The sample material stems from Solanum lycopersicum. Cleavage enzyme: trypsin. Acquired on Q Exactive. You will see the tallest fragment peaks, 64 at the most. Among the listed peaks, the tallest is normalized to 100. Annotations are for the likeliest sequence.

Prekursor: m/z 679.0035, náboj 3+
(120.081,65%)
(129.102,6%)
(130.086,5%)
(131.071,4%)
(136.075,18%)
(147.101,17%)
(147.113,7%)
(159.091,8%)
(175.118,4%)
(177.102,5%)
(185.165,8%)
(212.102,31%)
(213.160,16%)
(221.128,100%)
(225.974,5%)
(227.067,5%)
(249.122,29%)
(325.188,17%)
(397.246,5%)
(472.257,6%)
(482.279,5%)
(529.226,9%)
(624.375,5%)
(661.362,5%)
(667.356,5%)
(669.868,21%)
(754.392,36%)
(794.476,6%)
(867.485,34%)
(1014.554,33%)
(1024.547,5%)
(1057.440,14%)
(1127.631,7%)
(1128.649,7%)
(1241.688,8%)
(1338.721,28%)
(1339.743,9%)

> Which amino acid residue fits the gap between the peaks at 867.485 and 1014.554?
With a residue mass of 147.068, phenylalanine (F) matches the gap of 147.069.

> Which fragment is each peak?
ion	m/z
y1	175.118
y4	482.279
y6	667.356
y7	754.392
y8	867.485
y9	1014.554
y10	1127.631
y11	1241.688
y12	1338.721
y12 2+	669.868
b2	249.122
y12-NH3 2+	661.362
a2	221.128
internal PN	212.102
internal PNL	325.188
internal FPNL	472.257
imm(F)	120.081

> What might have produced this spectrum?
TFEDGFPNLFISNAHGIR
Confidence: near certain, 99%